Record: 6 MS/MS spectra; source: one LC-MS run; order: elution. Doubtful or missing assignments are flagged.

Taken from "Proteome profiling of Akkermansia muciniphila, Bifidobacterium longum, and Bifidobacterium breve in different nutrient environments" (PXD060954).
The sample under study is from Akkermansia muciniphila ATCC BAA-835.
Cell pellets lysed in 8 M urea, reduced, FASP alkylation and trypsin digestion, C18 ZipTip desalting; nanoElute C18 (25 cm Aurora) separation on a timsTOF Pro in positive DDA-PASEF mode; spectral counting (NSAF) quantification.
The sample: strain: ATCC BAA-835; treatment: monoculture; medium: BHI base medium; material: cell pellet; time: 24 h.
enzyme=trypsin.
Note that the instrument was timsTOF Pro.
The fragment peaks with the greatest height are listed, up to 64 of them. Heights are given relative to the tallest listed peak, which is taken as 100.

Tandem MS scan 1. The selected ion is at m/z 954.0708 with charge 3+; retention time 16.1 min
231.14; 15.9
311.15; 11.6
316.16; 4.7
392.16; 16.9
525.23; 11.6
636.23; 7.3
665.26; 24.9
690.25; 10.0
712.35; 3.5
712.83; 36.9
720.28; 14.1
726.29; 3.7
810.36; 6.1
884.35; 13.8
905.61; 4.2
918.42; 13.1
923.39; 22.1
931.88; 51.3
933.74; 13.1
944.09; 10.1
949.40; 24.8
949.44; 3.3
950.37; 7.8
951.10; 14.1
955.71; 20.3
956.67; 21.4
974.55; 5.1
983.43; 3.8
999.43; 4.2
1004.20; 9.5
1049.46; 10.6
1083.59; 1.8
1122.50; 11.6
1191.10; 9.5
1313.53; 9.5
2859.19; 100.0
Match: DHGYESIM[+15.9949]VNC[+57.0215]NPETVSTDFDTANK, low, 60%
Ions assigned:
m/z 712.83: y13(2+)
m/z 810.36: y7
m/z 923.39: b16-NH3(2+)
m/z 931.88: b16(2+)

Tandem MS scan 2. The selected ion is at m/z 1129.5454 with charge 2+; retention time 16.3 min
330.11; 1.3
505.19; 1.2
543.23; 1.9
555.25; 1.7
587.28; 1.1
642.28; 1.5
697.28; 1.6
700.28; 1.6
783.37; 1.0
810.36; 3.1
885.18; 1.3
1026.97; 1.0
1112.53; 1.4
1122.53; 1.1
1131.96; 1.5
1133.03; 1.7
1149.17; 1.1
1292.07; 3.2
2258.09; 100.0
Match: TTTNHSGGIQGGISNGEDILMR, low, 60%
Ions assigned:
m/z 555.25: b5
m/z 642.28: b6
m/z 2258.09: precursor

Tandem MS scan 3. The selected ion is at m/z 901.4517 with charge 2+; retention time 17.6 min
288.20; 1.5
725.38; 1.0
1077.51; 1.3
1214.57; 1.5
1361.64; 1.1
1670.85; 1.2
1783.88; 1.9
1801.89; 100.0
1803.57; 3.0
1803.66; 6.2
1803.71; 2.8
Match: MPLVFHGGSGSELSDIR, high, 90%
Ions assigned:
m/z 288.20: y2
m/z 725.38: b6
m/z 1077.51: y11
m/z 1214.57: y12
m/z 1361.64: y13
m/z 1670.85: y16
m/z 1801.89: precursor

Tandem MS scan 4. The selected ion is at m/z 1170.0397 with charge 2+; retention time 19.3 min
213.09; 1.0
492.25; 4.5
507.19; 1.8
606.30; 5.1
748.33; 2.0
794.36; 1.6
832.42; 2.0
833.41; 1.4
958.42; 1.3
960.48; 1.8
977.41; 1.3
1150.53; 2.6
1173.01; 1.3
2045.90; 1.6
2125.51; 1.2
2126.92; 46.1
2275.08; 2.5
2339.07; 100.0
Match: VIPDFM[+15.9949]IQGGDPTGTGMGGPGYR, high, 90%
Ions assigned:
m/z 492.25: y4
m/z 507.19: int PDFM[+15.9949]
m/z 606.30: y6
m/z 748.33: int PDFM[+15.9949]IQ
m/z 794.36: y8
m/z 832.42: b7
m/z 960.48: b8
m/z 1150.53: y12
m/z 2126.92: y21
m/z 2339.07: precursor

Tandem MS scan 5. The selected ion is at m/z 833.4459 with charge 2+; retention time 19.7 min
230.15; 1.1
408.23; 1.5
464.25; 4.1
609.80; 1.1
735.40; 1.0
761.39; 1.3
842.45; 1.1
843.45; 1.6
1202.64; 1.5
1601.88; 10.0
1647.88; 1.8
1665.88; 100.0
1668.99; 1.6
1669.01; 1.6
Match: KTFSPQEIASM[+15.9949]VLAK, low, 60%
Ions assigned:
m/z 230.15: b2
m/z 464.25: b4
m/z 609.80: b11-H2O(2+)
m/z 735.40: y7
m/z 1202.64: y11
m/z 1665.88: precursor

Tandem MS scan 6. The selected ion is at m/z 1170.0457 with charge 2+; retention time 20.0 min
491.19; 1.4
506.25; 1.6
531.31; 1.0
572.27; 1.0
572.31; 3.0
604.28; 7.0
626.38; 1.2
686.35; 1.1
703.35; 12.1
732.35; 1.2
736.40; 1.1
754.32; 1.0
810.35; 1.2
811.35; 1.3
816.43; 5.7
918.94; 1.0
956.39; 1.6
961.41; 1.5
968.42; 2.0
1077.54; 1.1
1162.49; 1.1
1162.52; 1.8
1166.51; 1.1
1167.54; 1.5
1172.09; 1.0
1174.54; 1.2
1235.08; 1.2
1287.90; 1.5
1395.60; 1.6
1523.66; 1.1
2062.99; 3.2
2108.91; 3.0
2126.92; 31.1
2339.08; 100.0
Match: VIPDFMIQGGDPTGTGM[+15.9949]GGPGYR, high, 90%
Ions assigned:
m/z 491.19: int PDFM
m/z 572.31: b5
m/z 604.28: int PDFMI
m/z 703.35: b6
m/z 810.35: y8
m/z 816.43: b7
m/z 968.42: y10
m/z 1166.51: y12
m/z 1395.60: y15
m/z 1523.66: y16
m/z 2108.91: y21-H2O
m/z 2126.92: y21
m/z 2339.08: precursor